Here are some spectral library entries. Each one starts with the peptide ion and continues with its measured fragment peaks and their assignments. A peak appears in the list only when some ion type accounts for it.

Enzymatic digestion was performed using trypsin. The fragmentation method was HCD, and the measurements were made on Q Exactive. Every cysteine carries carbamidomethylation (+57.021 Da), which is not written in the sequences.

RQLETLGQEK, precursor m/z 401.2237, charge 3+
101.072 15 immonium Q
102.056 54 immonium E
112.087 10 immonium R-17
129.103 65 y1-18
130.087 28 y1-17
147.113 41 y1
186.088 32 internal GQ
187.144 25 internal TL-28
215.139 11 internal TL
257.173 13 a2
258.145 34 y2-18
268.141 11 b2-17
276.156 31 y2
285.167 73 b2
299.172 8 internal LGQ
315.131 9 internal GQE
370.257 52 a3
381.225 8 b3-17
386.203 8 y3-18
387.187 13 y3-17
398.252 68 b3
444.210 8 y4-17
461.236 100 y4
499.300 20 a4
527.294 55 b4
574.321 26 y5
600.350 17 a5
610.332 29 b5-18
628.342 30 b5
675.368 19 y6
Probability: 99%

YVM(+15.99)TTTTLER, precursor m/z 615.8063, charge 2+
136.076 100 immonium Y
175.119 33 y1
235.144 83 a2
263.140 26 b2
410.174 12 b3
518.292 8 y4
619.346 10 y5
720.385 13 y6
821.433 40 y7
904.472 28 y8-64
968.462 27 y8
Probability: 99%

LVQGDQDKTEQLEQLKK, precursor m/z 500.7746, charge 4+
101.072 40 immonium Q
102.056 25 immonium E
129.103 91 y1-18
130.087 18 y1-17
147.113 30 y1
185.165 100 a2
213.161 21 b2
275.208 14 y2
301.115 6 internal QGD
371.192 9 internal EQL
388.292 7 y3
516.351 7 y4
645.395 14 y5
758.482 13 y6
830.437 11 y14^2
885.949 6 y15-17^2
1116.617 6 y9
Probability: 99%

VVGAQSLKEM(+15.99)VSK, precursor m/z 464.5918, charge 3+
101.072 61 immonium Q
102.056 12 immonium E
129.103 66 y1-18
130.087 16 y1-17
147.113 23 y1
171.150 100 a2
199.145 21 b2
216.134 10 y2-18
234.146 28 y2
257.126 7 internal GAQ
333.214 3 y3
344.156 7 internal GAQS
504.250 3 internal KEM(+15.99)V
524.279 3 b6-18
524.775 11 y9-17^2
533.282 7 y9^2
536.802 3 y10-64^2
565.317 27 y11-64^2
568.795 3 y10^2
588.804 3 y11-17^2
597.314 38 y11^2
609.291 8 y5
614.849 3 y12-64^2
646.845 8 y12^2
673.386 6 y6-64
737.388 12 y6
786.468 8 y7-64
850.467 6 y7
873.506 11 y8-64
937.513 10 y8
Probability: 99%